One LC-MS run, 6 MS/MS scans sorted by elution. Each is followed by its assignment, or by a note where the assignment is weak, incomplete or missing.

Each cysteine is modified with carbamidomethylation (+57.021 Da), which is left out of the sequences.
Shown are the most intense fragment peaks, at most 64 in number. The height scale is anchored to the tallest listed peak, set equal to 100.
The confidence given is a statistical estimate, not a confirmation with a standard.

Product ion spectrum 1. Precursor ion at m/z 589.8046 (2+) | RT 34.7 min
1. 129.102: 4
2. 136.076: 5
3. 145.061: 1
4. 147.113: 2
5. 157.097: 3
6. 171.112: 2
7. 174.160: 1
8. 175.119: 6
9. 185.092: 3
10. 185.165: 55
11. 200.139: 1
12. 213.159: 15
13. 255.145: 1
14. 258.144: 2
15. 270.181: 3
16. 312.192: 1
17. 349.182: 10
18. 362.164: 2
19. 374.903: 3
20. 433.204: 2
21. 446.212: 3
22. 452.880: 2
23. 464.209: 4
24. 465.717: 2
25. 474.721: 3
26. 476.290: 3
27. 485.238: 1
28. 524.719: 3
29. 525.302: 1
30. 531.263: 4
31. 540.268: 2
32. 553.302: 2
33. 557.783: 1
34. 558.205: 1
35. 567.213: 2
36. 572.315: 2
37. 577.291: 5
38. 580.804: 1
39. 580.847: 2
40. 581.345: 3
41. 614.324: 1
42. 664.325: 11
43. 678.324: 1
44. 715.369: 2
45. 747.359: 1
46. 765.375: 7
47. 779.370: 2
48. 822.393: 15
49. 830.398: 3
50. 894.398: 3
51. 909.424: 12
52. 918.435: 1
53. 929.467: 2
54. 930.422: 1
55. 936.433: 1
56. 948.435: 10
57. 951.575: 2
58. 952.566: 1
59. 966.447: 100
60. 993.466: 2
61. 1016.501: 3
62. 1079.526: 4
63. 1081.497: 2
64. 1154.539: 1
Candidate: VIGSGTSLDSSR, probability 99%
Molecular formula: C47H83N15O20
Monoisotopic mass: 1177.5939 Da
Ion assignments:
| m/z | ion |
|---|---|
| 145.06 | int(GS) |
| 171.11 | int(IG) |
| 175.12 | y1 |
| 185.17 | a2 |
| 213.16 | b2 |
| 258.14 | int(IGS) |
| 270.18 | b3 |
| 349.18 | y3 |
| 446.21 | y9-H2O^2+ |
| 464.21 | y4 |
| 474.72 | y10-H2O^2+ |
| 531.26 | y11-H2O^2+ |
| 540.27 | y11^2+ |
| 577.29 | y5 |
| 580.80 | prec-H2O^2+ |
| 664.33 | y6 |
| 747.36 | y7-H2O |
| 765.38 | y7 |
| 822.39 | y8 |
| 909.42 | y9 |
| 948.44 | y10-H2O |
| 966.45 | y10 |
| 1079.53 | y11 |

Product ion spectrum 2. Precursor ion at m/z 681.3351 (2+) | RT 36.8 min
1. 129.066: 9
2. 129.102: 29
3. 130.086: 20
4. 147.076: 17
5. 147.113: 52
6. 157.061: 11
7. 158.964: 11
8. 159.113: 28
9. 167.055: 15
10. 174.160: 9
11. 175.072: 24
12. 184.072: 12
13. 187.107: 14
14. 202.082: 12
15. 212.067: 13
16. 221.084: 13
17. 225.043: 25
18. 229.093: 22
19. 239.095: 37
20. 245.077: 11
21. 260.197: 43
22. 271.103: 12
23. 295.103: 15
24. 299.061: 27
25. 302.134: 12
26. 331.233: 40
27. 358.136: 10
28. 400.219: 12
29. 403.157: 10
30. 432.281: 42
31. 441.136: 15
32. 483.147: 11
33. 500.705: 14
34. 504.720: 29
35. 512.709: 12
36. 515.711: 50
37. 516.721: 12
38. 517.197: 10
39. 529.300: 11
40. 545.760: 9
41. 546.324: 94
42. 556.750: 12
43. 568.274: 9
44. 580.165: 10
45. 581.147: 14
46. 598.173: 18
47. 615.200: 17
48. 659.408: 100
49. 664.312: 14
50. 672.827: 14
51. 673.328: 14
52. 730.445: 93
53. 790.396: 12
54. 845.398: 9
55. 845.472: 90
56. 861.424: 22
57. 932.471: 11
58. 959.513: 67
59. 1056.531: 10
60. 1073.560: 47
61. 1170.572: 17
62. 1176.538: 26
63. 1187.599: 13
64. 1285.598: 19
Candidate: SSNNNDALNTALK, probability 99%
Molecular formula: C54H92N18O23
Monoisotopic mass: 1360.6583 Da
Ion assignments:
| m/z | ion |
|---|---|
| 129.10 | y1-H2O |
| 130.09 | y1-NH3 |
| 147.08 | a2 |
| 147.11 | y1 |
| 157.06 | b2-H2O |
| 175.07 | b2 |
| 184.07 | int(SN-H2O) |
| 202.08 | int(SN) |
| 229.09 | int(NN) |
| 260.20 | y2 |
| 271.10 | b3-H2O |
| 331.23 | y3 |
| 400.22 | int(ALNT) |
| 403.16 | b4 |
| 432.28 | y4 |
| 517.20 | b5 |
| 529.30 | y5-NH3 |
| 546.32 | y5 |
| 615.20 | b6-NH3 |
| 659.41 | y6 |
| 672.83 | prec-NH3^2+ |
| 673.33 | prec-NH3^2+ M+1 |
| 730.45 | y7 |
| 845.47 | y8 |
| 959.51 | y9 |
| 1056.53 | y10-NH3 |
| 1073.56 | y10 |
| 1170.57 | y11-NH3 |
| 1187.60 | y11 |
Likely co-fragmented peptide: SVDEAANSDIVDK, charge 2, m/z 681.82; its peaks: b2 187.11, b3 302.13, y7 790.40, y8 861.42, y9 932.47, y11 1176.54

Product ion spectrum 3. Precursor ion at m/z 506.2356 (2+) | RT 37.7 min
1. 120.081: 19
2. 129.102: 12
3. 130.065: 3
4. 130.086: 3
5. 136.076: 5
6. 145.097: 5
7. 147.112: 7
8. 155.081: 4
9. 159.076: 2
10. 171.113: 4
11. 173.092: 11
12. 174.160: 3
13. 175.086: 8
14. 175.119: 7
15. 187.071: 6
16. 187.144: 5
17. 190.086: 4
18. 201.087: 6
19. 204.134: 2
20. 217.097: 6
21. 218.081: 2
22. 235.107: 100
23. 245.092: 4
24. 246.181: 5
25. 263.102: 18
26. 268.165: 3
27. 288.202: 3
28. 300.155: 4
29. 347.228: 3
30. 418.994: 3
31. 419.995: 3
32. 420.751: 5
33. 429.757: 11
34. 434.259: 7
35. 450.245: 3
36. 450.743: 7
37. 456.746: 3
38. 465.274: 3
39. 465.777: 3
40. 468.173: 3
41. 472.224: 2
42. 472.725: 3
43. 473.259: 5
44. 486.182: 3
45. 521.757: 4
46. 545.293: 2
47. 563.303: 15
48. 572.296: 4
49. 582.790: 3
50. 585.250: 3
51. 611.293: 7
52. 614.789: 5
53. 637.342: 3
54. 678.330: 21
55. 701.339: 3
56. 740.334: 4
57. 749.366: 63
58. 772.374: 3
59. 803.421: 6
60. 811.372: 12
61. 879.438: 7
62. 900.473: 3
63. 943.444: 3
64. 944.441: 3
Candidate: DFADESTVK, probability 99%
Molecular formula: C43H66N10O18
Monoisotopic mass: 1010.4557 Da
Ion assignments:
| m/z | ion |
|---|---|
| 120.08 | F immonium |
| 129.10 | y1-H2O |
| 130.09 | y1-NH3 |
| 147.11 | y1 |
| 159.08 | int(AD-CO) |
| 187.07 | int(AD) |
| 235.11 | a2 |
| 245.09 | b2-H2O |
| 246.18 | y2 |
| 263.10 | b2 |
| 347.23 | y3 |
| 434.26 | y4 |
| 545.29 | y5-H2O |
| 563.30 | y5 |
| 678.33 | y6 |
| 749.37 | y7 |
Likely co-fragmented peptide: ATLGEVGNAEHM[Oxidation]LR, charge 3, m/z 505.25; its peaks: b2 173.09, y1 175.12, y2 288.20, y4 572.30, y5 701.34, y6 772.37, y8 943.44

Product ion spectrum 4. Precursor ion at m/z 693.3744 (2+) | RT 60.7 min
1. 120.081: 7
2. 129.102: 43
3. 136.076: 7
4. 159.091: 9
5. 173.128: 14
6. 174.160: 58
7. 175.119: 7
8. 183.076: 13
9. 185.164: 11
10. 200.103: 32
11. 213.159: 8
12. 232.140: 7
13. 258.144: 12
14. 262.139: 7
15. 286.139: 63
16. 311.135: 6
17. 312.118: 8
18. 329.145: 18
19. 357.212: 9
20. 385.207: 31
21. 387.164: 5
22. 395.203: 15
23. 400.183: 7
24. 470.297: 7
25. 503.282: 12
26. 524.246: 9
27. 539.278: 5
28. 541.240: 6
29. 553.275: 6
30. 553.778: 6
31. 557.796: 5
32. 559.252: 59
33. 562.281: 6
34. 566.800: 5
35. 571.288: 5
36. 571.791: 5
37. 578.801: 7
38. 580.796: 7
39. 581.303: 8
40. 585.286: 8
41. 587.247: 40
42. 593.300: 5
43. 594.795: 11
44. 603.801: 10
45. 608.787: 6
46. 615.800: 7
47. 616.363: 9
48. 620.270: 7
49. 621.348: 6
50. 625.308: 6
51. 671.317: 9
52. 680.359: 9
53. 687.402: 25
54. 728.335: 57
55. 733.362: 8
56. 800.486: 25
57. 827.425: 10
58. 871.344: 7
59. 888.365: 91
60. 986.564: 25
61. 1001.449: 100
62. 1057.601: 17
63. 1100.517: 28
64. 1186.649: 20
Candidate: AQEAWLALNLEK, probability 50%; else AQEAWIALNLEK, probability 50%
Ion assignments, assuming the first:
| m/z | ion |
|---|---|
| 129.10 | y1-H2O |
| 159.09 | W immonium |
| 183.08 | b2-NH3 |
| 200.10 | b2 |
| 258.14 | y2-H2O |
| 311.14 | b3-H2O |
| 312.12 | b3-NH3 |
| 329.15 | b3 |
| 387.16 | int(EAW) |
| 400.18 | b4 |
| 503.28 | y4 |
| 616.36 | y5 |
| 687.40 | y6 |
| 800.49 | y7 |
| 986.56 | y8 |
| 1057.60 | y9 |
| 1186.65 | y10 |
Likely co-fragmented peptide: GDIVLCGFEYGR, charge 2, m/z 693.33; its peaks: y1 175.12, y2 232.14, b3 286.14, b4 385.21, y3 395.20, y4 524.25, y5 671.32, y6 728.34, y7 888.37, y8 1001.45, y9 1100.52

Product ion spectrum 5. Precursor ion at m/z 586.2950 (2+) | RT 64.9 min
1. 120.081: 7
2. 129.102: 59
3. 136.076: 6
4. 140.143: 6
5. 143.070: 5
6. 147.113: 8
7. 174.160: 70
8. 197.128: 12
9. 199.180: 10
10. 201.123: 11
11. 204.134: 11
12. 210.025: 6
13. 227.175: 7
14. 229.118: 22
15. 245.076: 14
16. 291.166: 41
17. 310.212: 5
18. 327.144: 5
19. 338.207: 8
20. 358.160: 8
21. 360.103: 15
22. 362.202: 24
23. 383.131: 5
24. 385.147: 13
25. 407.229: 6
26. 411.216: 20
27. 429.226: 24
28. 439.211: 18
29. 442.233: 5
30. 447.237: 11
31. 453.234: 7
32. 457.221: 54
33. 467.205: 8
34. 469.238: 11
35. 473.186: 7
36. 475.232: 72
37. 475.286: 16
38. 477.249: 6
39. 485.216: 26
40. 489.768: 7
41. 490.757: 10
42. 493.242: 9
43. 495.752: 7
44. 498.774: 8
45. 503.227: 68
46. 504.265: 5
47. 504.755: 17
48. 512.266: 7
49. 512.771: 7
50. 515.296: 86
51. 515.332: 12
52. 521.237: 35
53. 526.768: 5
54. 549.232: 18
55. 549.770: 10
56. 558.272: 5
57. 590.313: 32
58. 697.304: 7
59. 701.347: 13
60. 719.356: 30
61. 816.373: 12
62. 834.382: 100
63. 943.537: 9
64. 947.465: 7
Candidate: [Gln->pyro-Glu]-QIIDEDLASGK, probability 99%
Molecular formula: C50H82N12O20
Monoisotopic mass: 1170.5768 Da
Ion assignments:
| m/z | ion |
|---|---|
| 129.10 | y1-H2O |
| 147.11 | y1 |
| 197.13 | a2 |
| 204.13 | y2 |
| 291.17 | y3 |
| 310.21 | a3 |
| 338.21 | b3 |
| 358.16 | int(IDE) |
| 360.10 | int(DED) |
| 362.20 | y4 |
| 453.23 | b4 |
| 473.19 | int(IDED) |
| 475.29 | y5 |
| 590.31 | y6 |
| 697.30 | b6 |
| 701.35 | y7-H2O |
| 719.36 | y7 |
| 816.37 | y8-H2O |
| 834.38 | y8 |
| 947.47 | y9 |

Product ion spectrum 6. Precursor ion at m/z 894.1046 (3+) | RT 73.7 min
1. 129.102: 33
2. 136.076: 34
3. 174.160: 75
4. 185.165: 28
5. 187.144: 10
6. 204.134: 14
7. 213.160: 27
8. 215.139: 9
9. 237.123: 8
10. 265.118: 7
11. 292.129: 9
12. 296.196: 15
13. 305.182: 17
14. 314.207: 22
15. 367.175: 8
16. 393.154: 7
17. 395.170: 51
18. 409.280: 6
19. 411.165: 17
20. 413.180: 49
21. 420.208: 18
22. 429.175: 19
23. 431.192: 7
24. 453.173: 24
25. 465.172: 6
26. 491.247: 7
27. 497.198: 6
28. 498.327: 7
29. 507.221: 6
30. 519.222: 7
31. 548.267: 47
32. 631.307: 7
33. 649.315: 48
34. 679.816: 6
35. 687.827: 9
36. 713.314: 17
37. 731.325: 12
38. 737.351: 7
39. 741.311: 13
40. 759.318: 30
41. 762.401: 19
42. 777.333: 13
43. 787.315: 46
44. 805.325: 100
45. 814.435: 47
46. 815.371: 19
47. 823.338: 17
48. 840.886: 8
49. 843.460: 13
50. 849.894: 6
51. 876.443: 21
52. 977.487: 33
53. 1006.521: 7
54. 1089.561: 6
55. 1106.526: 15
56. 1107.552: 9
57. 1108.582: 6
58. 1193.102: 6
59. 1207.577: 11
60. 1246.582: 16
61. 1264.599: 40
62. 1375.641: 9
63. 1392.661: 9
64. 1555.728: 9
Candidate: VLTLADFTYTYQGTETNLTGADTGK, probability 99%
Molecular formula: C118H182N28O43
Monoisotopic mass: 2679.2916 Da
Ion assignments:
| m/z | ion |
|---|---|
| 129.10 | y1-H2O |
| 136.08 | Y immonium |
| 185.17 | a2 |
| 187.14 | int(LT-CO) |
| 204.13 | y2 |
| 213.16 | b2 |
| 215.14 | int(LT) |
| 237.12 | y5-H2O^2+ |
| 265.12 | int(TY) |
| 292.13 | int(YQ) |
| 296.20 | b3-H2O |
| 305.18 | y3 |
| 314.21 | b3 |
| 409.28 | b4-H2O |
| 420.21 | y4 |
| 491.25 | y5 |
| 498.33 | b5 |
| 548.27 | y6 |
| 631.31 | y7-H2O |
| 649.32 | y7 |
| 687.83 | y14-H2O^2+ |
| 762.40 | y8 |
| 843.46 | b8-H2O |
| 876.44 | y9 |
| 977.49 | y10 |
| 1006.52 | b9-H2O |
| 1106.53 | y11 |
| 1207.58 | y12 |
| 1246.58 | y13-H2O |
| 1264.60 | y13 |
| 1375.64 | y14-NH3 |
| 1392.66 | y14 |
| 1555.73 | y15 |

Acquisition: Digestion: trypsin. Note that the instrument was Q Exactive HF.